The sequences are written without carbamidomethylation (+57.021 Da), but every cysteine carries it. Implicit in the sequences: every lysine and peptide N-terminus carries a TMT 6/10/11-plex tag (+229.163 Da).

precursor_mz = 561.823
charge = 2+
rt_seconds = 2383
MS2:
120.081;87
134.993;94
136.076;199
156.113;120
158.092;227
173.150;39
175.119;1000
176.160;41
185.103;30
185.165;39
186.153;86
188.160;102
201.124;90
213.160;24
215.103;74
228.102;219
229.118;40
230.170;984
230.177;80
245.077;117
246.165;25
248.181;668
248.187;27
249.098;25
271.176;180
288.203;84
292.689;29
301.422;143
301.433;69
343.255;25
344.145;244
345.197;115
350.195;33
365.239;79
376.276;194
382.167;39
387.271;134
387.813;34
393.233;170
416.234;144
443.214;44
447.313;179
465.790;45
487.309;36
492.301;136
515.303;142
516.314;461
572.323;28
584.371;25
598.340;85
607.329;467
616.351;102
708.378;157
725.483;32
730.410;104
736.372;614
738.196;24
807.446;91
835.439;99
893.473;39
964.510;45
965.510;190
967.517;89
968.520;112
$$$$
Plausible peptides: {"YVDEVIR": 0.99}
Calculated monoisotopic mass: 1121.6284 Da
Explained intensity: 62%
Bond coverage: 6 of 6
Protein: Choline-phosphate cytidylyltransferase B (Pcyt1b, Q811Q9)
Observed mass: 1121.631 Da
Stretches of unproven order: none
Peak annotations: 175.119 [y1] | 230.170 [whole tag] | 736.372 [b4] | 607.329 [b3] | 516.314 [y4] | 344.145 [int(VDE)] | 158.092 [y1-NH3] | 136.076 [Imm-Y] | 271.176 [y2-NH3] | 393.233 [b1] | 708.378 [a4] | 492.301 [b2] | 387.271 [y3] | 245.077 [int(DE)] | 730.410 [y6] | 835.439 [b5] | 807.446 [a5] | 201.124 [int(EV-CO)] | 288.203 [y2] | 365.239 [a1] | 215.103 [int(VD)] | 443.214 [int(VDEV)] | 229.118 [int(EV)] | 185.165 [int(VI-CO)] | 213.160 [int(VI)]

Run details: The material is from Mus musculus. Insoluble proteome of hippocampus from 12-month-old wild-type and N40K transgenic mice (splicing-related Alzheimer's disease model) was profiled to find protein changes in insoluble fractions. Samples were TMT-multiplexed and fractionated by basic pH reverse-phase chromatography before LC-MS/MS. The digesting enzyme was trypsin. Instrument = Q Exactive HF; fragmentation = HCD.